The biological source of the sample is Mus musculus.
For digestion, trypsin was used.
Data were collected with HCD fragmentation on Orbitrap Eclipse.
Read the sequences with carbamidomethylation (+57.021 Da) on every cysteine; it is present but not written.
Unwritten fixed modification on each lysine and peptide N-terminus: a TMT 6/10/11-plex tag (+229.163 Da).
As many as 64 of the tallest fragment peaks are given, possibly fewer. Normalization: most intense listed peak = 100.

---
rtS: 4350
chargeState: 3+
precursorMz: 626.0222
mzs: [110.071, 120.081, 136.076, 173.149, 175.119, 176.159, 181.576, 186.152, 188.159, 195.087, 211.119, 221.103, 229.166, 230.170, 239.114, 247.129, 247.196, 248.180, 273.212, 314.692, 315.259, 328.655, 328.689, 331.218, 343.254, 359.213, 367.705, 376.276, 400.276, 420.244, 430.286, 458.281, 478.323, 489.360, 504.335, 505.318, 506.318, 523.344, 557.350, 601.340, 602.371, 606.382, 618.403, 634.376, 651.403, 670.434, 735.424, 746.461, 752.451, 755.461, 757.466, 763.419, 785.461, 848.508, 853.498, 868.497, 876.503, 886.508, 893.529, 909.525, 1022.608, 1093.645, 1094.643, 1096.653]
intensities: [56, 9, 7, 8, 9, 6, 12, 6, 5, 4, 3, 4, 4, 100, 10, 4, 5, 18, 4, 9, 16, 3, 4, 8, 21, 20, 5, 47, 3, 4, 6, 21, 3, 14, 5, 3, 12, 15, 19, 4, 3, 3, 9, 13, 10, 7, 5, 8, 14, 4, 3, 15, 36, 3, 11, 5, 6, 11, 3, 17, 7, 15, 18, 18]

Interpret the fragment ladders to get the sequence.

Given a precursor m/z of 626.0222 and a charge of 3+, the neutral mass equals 1875.045 Da.

y fragments, read from the C-terminus, starting with one water and one proton (19.018):
y1 376.276: +357.258 = K(+229.16)
y2 523.344: +147.068 = F
y3 651.403: +128.059 = Q
y4 752.451: +101.048 = T
y5 853.498: +101.047 = T
From the last y ion up to MH+: 1022.55 = a stretch of undetermined residues

b ions, from the N-terminus, starting at a proton (1.007):
b1 359.213: +358.206 = E with the terminal +229.16
b2 458.281: +99.068 = V
b3 557.350: +99.069 = V
b4 670.434: +113.084 = L/I
b5 785.461: +115.027 = D
b6 886.508: +101.047 = T

Across the two ladders, b 886.508 to the complement of y 853.498: 137.05 = H

Spectrum assigned to EVVLDTHTTQFK (calc. 1875.051 Da). Note that the steps do not separate L from I.

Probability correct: 99%
Explained peaks: H immonium at 110.07, F immonium at 120.08, int(TH-CO) at 211.12, int(TH-H2O) at 221.10, tag ion at 230.17, int(TH) at 239.11, a1 at 331.22, b1 at 359.21, y1 at 376.28, a2 at 430.29, b2 at 458.28, y2-NH3 at 506.32, y2 at 523.34, b3 at 557.35, y3-NH3 at 634.38, y3 at 651.40, b4 at 670.43, y4-NH3 at 735.42, y4 at 752.45, a5 at 757.47, b5 at 785.46, y5 at 853.50, b6-H2O at 868.50, b6 at 886.51